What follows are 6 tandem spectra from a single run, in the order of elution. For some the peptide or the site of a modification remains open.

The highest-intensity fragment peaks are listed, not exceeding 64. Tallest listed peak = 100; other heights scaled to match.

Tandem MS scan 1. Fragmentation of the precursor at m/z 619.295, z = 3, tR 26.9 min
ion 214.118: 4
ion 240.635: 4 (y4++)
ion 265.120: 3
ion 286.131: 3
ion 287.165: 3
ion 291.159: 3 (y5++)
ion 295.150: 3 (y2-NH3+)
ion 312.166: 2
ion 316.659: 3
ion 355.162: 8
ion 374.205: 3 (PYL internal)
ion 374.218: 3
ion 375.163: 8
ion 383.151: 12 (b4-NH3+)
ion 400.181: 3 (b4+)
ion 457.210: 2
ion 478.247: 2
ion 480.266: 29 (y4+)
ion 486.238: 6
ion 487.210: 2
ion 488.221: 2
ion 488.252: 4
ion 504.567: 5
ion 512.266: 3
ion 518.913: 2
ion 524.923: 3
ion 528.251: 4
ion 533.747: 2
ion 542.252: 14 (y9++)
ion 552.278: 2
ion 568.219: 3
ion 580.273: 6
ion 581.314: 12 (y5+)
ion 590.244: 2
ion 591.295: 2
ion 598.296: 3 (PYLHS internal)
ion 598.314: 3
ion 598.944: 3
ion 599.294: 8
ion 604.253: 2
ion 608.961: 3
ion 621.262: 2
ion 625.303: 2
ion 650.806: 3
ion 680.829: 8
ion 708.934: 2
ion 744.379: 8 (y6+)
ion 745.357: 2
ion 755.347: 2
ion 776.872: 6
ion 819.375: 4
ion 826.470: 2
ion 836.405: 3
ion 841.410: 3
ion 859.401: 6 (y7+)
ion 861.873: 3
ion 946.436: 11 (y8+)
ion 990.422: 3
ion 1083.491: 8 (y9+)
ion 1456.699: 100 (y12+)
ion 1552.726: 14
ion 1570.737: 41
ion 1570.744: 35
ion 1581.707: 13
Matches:
1) NAVN(+0.98)PYLHSDYTPAHR - 0.50
2) N(+0.98)AVNPYLHSDYTPAHR - 0.40
Localization is not certain.

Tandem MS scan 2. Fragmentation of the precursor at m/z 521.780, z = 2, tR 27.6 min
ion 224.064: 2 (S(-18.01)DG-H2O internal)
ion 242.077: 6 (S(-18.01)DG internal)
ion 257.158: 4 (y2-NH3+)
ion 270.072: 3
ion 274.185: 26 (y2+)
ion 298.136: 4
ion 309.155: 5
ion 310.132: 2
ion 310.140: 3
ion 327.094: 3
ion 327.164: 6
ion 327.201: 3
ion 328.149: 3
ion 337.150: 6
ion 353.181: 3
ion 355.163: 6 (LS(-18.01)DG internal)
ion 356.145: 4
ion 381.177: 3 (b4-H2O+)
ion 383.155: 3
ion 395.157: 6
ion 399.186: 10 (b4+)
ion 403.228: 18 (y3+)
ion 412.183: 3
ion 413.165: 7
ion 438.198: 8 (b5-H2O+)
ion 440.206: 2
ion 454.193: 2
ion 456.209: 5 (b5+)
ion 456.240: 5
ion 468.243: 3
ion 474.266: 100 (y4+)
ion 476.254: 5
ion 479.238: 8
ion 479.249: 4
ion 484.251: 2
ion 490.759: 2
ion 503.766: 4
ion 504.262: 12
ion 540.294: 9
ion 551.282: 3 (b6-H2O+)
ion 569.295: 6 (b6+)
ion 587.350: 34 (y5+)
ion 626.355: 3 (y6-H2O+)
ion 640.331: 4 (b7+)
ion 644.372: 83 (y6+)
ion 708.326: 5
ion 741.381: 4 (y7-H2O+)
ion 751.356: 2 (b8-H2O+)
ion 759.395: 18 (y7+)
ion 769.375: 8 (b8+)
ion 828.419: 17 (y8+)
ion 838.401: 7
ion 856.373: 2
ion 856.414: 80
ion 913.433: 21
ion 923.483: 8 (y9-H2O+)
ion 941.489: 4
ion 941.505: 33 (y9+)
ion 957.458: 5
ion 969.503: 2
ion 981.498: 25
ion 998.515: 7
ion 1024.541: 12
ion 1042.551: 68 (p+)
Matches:
1) TLS(-18.01)DGIAEVR - 0.85
Modifications: dehydration on S3
Backbone bonds with an ion: 8 of 9
Residues the ladder does not order: V9-R10

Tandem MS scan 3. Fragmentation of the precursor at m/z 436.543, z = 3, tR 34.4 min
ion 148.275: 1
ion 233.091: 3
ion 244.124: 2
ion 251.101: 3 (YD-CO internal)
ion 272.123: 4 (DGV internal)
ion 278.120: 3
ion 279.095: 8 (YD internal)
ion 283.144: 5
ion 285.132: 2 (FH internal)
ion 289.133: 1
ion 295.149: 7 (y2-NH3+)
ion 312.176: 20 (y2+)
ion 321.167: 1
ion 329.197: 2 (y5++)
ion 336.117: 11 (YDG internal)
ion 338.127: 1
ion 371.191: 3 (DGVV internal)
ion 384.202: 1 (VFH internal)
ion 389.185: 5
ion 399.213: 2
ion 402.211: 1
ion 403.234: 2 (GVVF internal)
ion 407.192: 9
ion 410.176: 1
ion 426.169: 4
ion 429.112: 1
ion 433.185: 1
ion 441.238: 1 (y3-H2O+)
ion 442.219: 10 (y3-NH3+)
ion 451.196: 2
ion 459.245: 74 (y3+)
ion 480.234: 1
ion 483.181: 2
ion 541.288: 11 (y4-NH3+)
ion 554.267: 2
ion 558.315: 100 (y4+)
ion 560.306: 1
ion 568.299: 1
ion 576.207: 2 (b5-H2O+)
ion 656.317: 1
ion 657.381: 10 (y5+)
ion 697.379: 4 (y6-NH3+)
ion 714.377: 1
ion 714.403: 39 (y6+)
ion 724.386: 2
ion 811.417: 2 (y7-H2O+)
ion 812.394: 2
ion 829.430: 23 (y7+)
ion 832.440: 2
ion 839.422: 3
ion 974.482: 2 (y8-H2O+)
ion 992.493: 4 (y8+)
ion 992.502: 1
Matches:
1) (-18.01)-EGFYDGVVFHR - 0.75

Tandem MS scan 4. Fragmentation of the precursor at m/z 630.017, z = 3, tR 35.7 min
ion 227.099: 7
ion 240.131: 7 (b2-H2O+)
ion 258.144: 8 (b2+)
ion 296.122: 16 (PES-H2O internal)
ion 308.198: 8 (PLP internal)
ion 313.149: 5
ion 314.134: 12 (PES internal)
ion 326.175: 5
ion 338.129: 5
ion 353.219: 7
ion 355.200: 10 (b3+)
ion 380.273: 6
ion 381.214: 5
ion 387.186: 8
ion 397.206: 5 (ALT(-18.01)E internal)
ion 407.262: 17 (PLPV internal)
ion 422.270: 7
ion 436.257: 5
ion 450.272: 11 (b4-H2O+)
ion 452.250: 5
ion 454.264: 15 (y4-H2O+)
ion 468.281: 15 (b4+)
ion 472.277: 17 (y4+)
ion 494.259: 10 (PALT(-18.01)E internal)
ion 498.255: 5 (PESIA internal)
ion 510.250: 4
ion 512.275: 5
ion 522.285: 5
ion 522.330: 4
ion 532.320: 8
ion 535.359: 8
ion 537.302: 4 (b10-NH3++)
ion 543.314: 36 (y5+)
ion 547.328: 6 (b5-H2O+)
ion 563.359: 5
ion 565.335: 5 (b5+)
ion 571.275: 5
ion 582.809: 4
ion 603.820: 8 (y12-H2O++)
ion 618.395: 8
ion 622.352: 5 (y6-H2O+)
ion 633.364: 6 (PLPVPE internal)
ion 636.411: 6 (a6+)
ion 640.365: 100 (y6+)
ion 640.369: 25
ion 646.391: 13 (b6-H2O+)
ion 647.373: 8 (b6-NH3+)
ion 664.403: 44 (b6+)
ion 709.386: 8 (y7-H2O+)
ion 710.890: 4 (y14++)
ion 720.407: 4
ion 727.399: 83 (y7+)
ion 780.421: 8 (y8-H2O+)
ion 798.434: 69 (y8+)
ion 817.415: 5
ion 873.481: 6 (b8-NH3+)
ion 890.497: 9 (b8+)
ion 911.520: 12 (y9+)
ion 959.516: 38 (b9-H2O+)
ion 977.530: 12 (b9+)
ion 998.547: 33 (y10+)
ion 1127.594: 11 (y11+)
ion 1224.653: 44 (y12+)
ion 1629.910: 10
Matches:
1) EKPLPVPESIASPALT(-18.01)EK - 0.60
2) EKPLPVPESIASPALTE(-18.01)K - 0.25
Localization is not certain.

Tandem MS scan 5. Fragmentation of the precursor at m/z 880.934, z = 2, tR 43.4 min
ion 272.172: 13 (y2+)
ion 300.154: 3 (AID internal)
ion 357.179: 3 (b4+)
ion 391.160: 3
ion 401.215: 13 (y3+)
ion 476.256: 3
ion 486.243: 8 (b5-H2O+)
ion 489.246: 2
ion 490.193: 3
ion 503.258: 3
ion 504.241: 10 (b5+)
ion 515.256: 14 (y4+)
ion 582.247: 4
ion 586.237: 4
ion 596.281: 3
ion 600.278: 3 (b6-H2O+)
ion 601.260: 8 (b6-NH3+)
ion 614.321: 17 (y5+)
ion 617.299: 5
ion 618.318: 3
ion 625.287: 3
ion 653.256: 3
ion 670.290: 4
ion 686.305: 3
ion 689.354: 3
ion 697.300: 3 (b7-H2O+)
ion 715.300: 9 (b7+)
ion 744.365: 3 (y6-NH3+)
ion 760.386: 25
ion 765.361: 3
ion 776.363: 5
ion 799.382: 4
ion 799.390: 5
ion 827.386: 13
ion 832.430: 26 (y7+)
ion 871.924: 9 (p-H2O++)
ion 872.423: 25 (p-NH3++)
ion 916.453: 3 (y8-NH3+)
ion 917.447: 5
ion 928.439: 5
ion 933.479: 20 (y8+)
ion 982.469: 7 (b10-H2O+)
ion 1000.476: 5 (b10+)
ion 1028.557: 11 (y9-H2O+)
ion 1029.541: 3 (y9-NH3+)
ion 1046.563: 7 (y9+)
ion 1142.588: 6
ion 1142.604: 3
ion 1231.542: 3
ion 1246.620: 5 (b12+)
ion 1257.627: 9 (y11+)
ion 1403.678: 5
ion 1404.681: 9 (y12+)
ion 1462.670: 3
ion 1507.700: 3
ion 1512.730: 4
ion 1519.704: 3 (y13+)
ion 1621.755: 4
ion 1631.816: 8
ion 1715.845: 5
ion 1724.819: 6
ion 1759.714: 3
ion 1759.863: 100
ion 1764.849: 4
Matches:
1) GAIDFNN(-17.03)LTAFVNEPR - 0.55
2) GAIDFN(-17.03)NLTAFVNEPR - 0.20
Localization is not certain.

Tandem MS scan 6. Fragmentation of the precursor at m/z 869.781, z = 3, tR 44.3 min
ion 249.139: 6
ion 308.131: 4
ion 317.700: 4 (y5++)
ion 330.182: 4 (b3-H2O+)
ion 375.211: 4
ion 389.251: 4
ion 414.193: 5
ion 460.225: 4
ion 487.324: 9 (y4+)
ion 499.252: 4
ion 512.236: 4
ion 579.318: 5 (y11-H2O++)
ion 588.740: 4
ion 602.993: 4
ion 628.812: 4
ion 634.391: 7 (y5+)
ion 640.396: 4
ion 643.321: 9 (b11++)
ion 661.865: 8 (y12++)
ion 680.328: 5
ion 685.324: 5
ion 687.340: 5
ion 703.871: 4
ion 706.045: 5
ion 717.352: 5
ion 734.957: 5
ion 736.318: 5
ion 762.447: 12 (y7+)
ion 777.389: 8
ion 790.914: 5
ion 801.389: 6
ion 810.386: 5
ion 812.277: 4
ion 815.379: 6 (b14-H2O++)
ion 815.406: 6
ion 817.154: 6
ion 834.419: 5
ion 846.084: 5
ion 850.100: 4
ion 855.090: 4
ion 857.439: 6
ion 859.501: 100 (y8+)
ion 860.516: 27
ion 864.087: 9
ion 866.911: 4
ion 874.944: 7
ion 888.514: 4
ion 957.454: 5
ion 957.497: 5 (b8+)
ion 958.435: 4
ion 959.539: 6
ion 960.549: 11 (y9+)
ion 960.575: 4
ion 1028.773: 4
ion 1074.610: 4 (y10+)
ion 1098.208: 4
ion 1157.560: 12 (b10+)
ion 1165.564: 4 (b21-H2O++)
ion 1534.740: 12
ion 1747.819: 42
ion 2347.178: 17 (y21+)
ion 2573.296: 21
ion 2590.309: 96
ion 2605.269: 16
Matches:
1) FLSQ(+0.98)PFHVAEQFTNTPGAFVQLK - 0.70

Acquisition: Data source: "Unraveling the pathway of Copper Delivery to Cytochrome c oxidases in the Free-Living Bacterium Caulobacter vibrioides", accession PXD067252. Species of origin: Caulobacter vibrioides NA1000. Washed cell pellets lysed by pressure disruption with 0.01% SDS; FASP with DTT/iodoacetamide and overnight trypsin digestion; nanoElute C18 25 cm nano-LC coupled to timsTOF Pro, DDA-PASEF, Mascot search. Conditions of this sample: strain: NA1000; material: whole cells. Proteins were proteolysed with trypsin. Measurements were performed with timsTOF Pro as the instrument.